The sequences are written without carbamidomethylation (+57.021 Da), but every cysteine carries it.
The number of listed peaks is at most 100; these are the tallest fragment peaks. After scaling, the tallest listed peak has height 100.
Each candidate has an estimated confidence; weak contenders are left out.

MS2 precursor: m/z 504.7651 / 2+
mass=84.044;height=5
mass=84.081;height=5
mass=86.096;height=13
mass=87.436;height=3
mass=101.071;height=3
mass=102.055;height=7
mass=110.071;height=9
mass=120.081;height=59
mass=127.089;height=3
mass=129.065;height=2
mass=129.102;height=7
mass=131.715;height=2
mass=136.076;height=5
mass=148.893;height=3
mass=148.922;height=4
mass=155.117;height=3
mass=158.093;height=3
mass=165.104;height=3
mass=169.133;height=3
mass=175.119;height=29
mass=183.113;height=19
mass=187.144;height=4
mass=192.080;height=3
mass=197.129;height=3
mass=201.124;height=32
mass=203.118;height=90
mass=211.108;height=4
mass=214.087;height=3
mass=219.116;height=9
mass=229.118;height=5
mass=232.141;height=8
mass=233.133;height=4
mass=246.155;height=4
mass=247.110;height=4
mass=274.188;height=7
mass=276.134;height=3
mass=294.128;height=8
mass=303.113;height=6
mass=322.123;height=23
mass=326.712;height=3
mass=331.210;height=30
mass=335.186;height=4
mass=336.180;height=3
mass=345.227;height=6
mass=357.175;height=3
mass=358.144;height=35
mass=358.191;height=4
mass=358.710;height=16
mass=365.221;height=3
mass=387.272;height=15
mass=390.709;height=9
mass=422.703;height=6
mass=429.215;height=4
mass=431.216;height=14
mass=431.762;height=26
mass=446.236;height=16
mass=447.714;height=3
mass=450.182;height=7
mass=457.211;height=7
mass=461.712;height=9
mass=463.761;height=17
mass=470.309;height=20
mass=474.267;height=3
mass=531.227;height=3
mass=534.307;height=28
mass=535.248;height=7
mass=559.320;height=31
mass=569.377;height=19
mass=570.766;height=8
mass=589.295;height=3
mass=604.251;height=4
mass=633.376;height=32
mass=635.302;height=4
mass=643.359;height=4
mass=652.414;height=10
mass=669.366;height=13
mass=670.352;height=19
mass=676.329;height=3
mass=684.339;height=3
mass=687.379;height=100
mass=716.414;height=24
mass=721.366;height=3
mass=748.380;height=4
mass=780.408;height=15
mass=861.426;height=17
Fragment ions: 358.144: b3-H2O, 633.376: y5, 201.124: a2, 175.119: y1, 534.307: y4, 716.414: y6-CH4SO, 470.309: y4-CH4SO, 569.377: y5-CH4SO, 358.710: y6-CH4SO^2, 387.272: y3, 780.408: y6, 86.096: imm(L/I), 390.709: y6^2, 457.211: b4-H2O, 274.188: y2, 102.055: a1, 84.044: imm(E-H2O), 229.118: b2, 604.251: b5-H2O, 211.108: b2-H2O, 158.093: y1-NH3
Possible peptides:
- EVM(ox)VM(ox)LVR (99%)
Modified residues: oxidation on M3 and oxidation on M5 | Molecular formula: C42H77N11O13S2 | Error: +1.3 ppm | Matched intensity: 32% | Backbone bonds with an ion: 6 of 7 | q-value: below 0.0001 | Source protein: U2 small nuclear ribonucleoprotein family protein, putative (TGME49_205010, S8F8W2) | Residues: 849-856 | Observed mass: 1007.516 Da

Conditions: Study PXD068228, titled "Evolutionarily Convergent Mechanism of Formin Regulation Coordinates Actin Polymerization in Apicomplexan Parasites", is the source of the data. The biological material was derived from Toxoplasma gondii ME49. Recorded for this sample: strain: ME49; extract: in-gel tryptic digest. Proteins were proteolysed with trypsin. Note that the instrument was Orbitrap Eclipse.